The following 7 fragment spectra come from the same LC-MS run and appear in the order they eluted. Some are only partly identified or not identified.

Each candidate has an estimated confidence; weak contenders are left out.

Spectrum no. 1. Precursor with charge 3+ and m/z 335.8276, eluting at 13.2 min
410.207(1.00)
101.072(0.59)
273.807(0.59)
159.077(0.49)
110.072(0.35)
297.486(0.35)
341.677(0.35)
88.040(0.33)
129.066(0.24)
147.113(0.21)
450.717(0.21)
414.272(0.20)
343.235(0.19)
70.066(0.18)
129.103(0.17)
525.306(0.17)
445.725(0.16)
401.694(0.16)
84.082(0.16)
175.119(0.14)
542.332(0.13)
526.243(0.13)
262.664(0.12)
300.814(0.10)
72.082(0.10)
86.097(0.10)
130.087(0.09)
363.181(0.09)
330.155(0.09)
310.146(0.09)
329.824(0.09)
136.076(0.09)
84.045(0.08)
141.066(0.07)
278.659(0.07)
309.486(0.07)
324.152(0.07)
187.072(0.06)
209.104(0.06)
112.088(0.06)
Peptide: DAHRYGMR
Estimated confidence: 0.99
Elemental formula: C41H64N16O12S | Order not fixed by the main ion series: G6-M7
Peaks accounted for: a1 at 88.040; immonium H at 110.072; immonium R-NH3 at 112.088; immonium Y at 136.076; a2 at 159.077; y1 at 175.119; b2 at 187.072; internal AH at 209.104; y6^3 at 273.807; y7^3 at 297.486; p-H2O^3 at 329.824; p-NH3^3 at 330.155; y5^2 at 341.677; y3 at 363.181; y6-NH3^2 at 401.694; y6^2 at 410.207; y7^2 at 445.725; y4 at 526.243

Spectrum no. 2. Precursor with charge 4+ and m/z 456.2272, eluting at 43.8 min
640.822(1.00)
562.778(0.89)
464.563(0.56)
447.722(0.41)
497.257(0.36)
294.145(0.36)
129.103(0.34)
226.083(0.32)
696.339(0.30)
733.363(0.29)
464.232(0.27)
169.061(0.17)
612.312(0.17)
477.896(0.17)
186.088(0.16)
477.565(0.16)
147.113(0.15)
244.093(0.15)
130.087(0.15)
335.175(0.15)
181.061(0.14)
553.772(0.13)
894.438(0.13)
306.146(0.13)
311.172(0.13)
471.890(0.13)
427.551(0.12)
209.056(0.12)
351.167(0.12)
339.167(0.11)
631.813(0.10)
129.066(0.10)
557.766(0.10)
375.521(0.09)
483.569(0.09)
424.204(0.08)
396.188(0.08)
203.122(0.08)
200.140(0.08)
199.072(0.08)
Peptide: ENLGQGVMVHRHEGMK
Estimated confidence: 0.99
Elemental formula: C75H124N26O23S2 | Order not fixed by the main ion series: E1-N2, G4-Q5, H10-E13, G14-M15
Peaks accounted for: y1-H2O at 129.103; y1-NH3 at 130.087; y1 at 147.113; internal GQ at 186.088; b2-H2O at 226.083; b2 at 244.093; y3 at 335.175; b3-H2O at 339.167; y9^3 at 375.521; b4-H2O at 396.188; y11^3 at 427.551; y7^2 at 447.722; y8^2 at 497.257; y9-H2O^2 at 553.772; y9^2 at 562.778; y10^2 at 612.312; y11-H2O^2 at 631.813; y11^2 at 640.822; y12-NH3^2 at 696.339; y13^2 at 733.363; y7 at 894.438

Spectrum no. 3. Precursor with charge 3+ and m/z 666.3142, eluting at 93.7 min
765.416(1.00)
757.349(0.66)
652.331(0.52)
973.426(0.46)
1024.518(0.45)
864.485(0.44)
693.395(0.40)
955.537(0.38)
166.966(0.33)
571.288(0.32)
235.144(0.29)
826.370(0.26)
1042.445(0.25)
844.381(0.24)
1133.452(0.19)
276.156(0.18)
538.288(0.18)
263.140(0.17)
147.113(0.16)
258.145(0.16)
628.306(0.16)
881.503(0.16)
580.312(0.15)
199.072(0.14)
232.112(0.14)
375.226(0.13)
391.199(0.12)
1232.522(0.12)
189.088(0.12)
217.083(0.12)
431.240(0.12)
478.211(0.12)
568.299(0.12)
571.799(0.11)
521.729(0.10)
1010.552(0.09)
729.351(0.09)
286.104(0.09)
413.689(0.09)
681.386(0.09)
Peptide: LRGEDGESEC[Carbamidomethyl]VINYVEK
Estimated confidence: 0.99
Elemental formula: C83H133N23O32S | Order not fixed by the main ion series: L1-D5
Peaks accounted for: y1 at 147.113; internal ES-H2O at 199.072; internal ES at 217.083; internal YV-CO at 235.144; y2-H2O at 258.145; internal YV at 263.140; y2 at 276.156; y3 at 375.226; internal INY at 391.199; b8-H2O^2 at 413.689; b9-H2O^2 at 478.211; y4 at 538.288; b5 at 571.288; b6 at 628.306; y5 at 652.331; a7 at 729.351; b7 at 757.349; y6 at 765.416; b8-H2O at 826.370; b8 at 844.381; y7 at 864.485; b9 at 973.426; y8 at 1024.518; b10 at 1133.452; b11 at 1232.522
Probably co-isolated: TSMESLIHHFK (2+, m/z 665.34): b2 at 189.088; y3 at 431.240; y4 at 568.299; y5 at 681.386; y7 at 881.503

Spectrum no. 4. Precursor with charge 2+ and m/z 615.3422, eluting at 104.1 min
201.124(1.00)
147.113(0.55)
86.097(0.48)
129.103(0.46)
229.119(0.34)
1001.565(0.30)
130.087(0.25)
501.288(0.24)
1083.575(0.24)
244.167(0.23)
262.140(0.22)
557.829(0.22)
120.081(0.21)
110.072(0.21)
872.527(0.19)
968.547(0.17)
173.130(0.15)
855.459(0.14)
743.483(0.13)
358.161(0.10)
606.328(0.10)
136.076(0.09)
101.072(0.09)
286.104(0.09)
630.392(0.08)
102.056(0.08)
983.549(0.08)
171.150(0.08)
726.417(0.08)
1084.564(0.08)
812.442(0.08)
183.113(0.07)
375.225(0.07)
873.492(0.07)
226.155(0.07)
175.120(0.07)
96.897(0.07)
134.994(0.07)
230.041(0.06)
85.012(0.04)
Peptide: DLEEIRVLDK
Estimated confidence: 0.99
Elemental formula: C53H92N14O19 | Order not fixed by the main ion series: R6-V7
Peaks accounted for: immonium L/I at 86.097; immonium E at 102.056; y1-H2O at 129.103; y1-NH3 at 130.087; y1 at 147.113; a2 at 201.124; b2 at 229.119; y2 at 262.140; b3 at 358.161; y3 at 375.225; y8^2 at 501.288; y9^2 at 557.829; y5 at 630.392; y6 at 743.483; b7 at 855.459; y7 at 872.527; b8 at 968.547; y8-H2O at 983.549; y8 at 1001.565; b9 at 1083.575

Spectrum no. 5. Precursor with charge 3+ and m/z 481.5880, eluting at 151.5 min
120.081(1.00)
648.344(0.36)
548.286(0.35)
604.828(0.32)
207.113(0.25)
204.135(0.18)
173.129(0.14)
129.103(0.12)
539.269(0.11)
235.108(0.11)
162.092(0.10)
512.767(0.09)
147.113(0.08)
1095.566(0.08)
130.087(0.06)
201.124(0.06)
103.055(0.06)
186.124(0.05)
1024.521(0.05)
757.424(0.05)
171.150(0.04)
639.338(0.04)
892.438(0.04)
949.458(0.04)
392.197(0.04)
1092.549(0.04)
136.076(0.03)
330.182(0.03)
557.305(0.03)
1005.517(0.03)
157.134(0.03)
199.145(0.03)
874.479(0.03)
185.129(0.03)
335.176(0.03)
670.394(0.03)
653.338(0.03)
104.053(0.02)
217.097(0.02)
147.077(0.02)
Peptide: FSIATLRDFGMGK
Estimated confidence: 0.99
Elemental formula: C65H103N17O18S | Order not fixed by the main ion series: T5-D8
Peaks accounted for: immonium M at 104.053; immonium F at 120.081; y1-H2O at 129.103; y1-NH3 at 130.087; y1 at 147.113; internal IA-CO at 157.134; internal SI-CO at 173.129; internal IA at 185.129; y2-H2O at 186.124; internal SI at 201.124; y2 at 204.135; a2 at 207.113; b2-H2O at 217.097; b2 at 235.108; b3-H2O at 330.182; y3 at 335.176; y4 at 392.197; y9^2 at 512.767; y5 at 539.269; y10^2 at 548.286; y11^2 at 604.828; y12-H2O^2 at 639.338; y12^2 at 648.344; y9 at 1024.521; y10 at 1095.566

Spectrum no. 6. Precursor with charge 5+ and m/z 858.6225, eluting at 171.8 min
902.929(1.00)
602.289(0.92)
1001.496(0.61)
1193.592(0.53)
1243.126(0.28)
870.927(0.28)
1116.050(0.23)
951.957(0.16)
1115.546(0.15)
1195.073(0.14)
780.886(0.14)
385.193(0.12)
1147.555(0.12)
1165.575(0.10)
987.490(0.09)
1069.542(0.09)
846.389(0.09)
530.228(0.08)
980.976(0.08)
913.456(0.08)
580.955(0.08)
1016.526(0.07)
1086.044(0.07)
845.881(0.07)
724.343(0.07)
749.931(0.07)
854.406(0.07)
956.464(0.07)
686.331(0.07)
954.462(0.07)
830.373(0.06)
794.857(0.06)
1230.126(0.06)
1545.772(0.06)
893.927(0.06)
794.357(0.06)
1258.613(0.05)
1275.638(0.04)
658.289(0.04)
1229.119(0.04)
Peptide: AFITHGGTNGIYEAIYHGVPMVGVPM[Oxidation]LGDQPHNIAHMEAK
Estimated confidence: 0.90
Elemental formula: C191H290N52O55S3 | Order not fixed by the main ion series: A1-G10, Y12-I15, Y16-G18, P20-M21, G28-D29, Q30-H32, N33-I34, A35-K40
Peaks accounted for: internal GVPM at 385.193; internal PM[Oxidation]LGD at 530.228; y16^3 at 602.289; internal PM[Oxidation]LGDQ at 658.289; y6 at 686.331; y13^2 at 724.343; y14^2 at 780.886; y15-NH3^2 at 845.881; y15-NH3^2 iso1 at 846.389; y15^2 at 854.406; y16-CH4SO^2 at 870.927; y16-H2O^2 at 893.927; y16^2 at 902.929; y8 at 913.456; b18^2 at 951.957; b10 at 956.464; y18^2 at 980.976; b19^2 at 1001.496; b11 at 1069.542; b21^2 at 1115.546; b21^2 iso1 at 1116.050; b23^2 at 1193.592; b24^2 at 1243.126; y11-NH3 at 1258.613; y11 at 1275.638; b15 at 1545.772

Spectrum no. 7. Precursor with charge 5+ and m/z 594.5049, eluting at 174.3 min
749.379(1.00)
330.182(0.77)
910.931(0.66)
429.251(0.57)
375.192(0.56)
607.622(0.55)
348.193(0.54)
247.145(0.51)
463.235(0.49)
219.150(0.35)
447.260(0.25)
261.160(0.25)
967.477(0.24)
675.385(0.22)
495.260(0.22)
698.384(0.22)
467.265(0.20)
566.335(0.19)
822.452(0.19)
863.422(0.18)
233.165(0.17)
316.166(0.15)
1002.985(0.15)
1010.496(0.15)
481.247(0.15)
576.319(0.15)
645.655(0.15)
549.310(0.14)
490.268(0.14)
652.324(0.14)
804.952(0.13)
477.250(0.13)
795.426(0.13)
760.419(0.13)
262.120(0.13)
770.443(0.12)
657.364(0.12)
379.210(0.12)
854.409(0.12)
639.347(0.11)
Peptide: VC[Carbamidomethyl]HAHPTLSEAFREANLAAAFGKPINF
Estimated confidence: 0.60
Lower-ranked matches: other [0.40]
Peaks accounted for: y2-H2O at 262.120; y4 at 490.268; b16^3 at 607.622; y6 at 675.385; y7 at 822.452; b16^2 at 910.931; b17^2 at 967.477; b18^2 at 1002.985
Probably co-isolated: AIAQSSVIFNPC[Carbamidomethyl]LFGR (3+, m/z 593.98): y3 at 379.210; y5 at 652.324; y6 at 749.379; b8 at 770.443; y7 at 863.422; y8 at 1010.496

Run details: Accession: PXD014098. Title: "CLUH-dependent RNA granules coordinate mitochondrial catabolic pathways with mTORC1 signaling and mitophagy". Derived from Mus musculus. Sample conditions: material: primary hepatocytes; genotype: liver-specific Cluh knockout. The sample was digested using trypsin. The instrument in this experiment was Q Exactive; ions were fragmented by HCD.